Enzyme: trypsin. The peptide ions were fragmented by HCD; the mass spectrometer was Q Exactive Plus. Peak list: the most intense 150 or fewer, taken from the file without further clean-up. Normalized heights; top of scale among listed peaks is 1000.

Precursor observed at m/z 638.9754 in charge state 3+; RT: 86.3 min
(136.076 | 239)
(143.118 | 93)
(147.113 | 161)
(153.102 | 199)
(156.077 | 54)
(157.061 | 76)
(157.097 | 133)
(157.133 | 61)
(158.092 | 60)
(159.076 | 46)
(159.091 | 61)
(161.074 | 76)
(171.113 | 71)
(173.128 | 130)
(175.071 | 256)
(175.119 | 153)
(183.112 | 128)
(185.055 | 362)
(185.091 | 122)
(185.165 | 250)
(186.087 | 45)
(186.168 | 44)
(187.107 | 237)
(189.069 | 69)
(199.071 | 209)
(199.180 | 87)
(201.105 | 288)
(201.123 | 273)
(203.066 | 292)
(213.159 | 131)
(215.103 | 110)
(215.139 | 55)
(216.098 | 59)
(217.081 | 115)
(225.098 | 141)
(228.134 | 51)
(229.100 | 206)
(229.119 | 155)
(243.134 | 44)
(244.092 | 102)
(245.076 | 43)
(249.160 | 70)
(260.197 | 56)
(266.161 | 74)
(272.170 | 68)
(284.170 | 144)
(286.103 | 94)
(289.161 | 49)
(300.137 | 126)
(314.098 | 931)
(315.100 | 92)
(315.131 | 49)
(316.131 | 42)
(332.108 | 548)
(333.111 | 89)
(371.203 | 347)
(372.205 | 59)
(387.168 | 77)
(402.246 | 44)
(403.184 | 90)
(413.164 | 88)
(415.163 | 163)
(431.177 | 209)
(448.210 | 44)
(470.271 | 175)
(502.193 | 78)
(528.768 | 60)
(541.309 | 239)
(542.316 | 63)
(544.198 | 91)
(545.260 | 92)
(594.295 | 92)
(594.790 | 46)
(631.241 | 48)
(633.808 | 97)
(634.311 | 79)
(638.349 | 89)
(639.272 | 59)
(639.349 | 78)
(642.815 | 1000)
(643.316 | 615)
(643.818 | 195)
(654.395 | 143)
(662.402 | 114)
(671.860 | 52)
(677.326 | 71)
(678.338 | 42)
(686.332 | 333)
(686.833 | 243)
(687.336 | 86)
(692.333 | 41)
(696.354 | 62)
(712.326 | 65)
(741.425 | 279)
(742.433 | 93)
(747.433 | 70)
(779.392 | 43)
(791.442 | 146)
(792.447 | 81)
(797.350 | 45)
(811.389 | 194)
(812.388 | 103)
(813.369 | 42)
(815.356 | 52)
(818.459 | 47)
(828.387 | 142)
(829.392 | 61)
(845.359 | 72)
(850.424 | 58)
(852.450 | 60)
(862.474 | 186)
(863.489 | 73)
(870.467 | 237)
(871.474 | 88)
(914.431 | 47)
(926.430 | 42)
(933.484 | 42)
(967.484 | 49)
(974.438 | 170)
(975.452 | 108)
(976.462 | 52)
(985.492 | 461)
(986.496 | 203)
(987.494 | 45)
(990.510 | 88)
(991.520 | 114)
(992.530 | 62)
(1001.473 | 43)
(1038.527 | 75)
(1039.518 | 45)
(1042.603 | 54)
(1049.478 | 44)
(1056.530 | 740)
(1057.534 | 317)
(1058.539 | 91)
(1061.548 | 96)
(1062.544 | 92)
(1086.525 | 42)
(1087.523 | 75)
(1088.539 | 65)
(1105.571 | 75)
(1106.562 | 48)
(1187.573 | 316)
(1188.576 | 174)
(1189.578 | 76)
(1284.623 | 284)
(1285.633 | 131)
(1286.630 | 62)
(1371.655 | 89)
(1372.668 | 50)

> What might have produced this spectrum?
  DSEVLSPMADESLAVSHK	confident, 99%

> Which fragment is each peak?
y1 at 147.113, int SP-CO at 157.097, int LS-CO at 173.128, a2 at 175.071, int LS-H2O at 183.112, b2-H2O at 185.055, int SP at 185.091, int VL-CO at 185.165, int VL-CO isotope at 186.168, int VS at 187.107, int SE-H2O at 199.071, int PM-CO at 201.105, int LS at 201.123, b2 at 203.066, int VL at 213.159, int SE at 217.081, int SH at 225.098, int PM at 229.100, int EV at 229.119, int DE at 245.076, y2-H2O at 266.161, y2 at 284.170, int PMA at 300.137, b3-H2O at 314.098, b3-H2O isotope at 315.100, int SPM at 316.131, b3 at 332.108, b3 isotope at 333.111, y3 at 371.203, y3 isotope at 372.205, int SPMA at 387.168, a4 at 403.184, b4-H2O at 413.164, int PMAD at 415.163, b4 at 431.177, y4 at 470.271, y10²⁺ at 528.768, y5 at 541.309, y5 isotope at 542.316, y11²⁺ at 594.295, int PMADES at 631.241, y12-H2O²⁺ at 633.808, y12-H2O²⁺ isotope at 634.311, y12²⁺ at 642.815, y12²⁺ isotope at 643.316, y12²⁺ 2nd isotope at 643.818, y6 at 654.395, y13-H2O²⁺ at 677.326, y13²⁺ at 686.332, y13²⁺ isotope at 686.833, y13²⁺ 2nd isotope at 687.336, y7 at 741.425, y7 isotope at 742.433, y8-H2O at 852.450, y8 at 870.467, y8 isotope at 871.474, y9-H2O at 967.484, y9 at 985.492, y9 isotope at 986.496, y9 2nd isotope at 987.494, y10-H2O at 1038.527, y10 at 1056.530, y10 isotope at 1057.534, y10 2nd isotope at 1058.539, y11 at 1187.573, y11 isotope at 1188.576, y11 2nd isotope at 1189.578, y12 at 1284.623, y12 isotope at 1285.633, y12 2nd isotope at 1286.630, y13 at 1371.655, y13 isotope at 1372.668
Apparently also in the isolation window: VANEAEFILNR (2+, m/z 638.34): b2 at 171.113, y1 at 175.119, y2 at 289.161, y3 at 402.246, y5 at 662.402, y6 at 791.442, y7 at 862.474, y8 at 991.520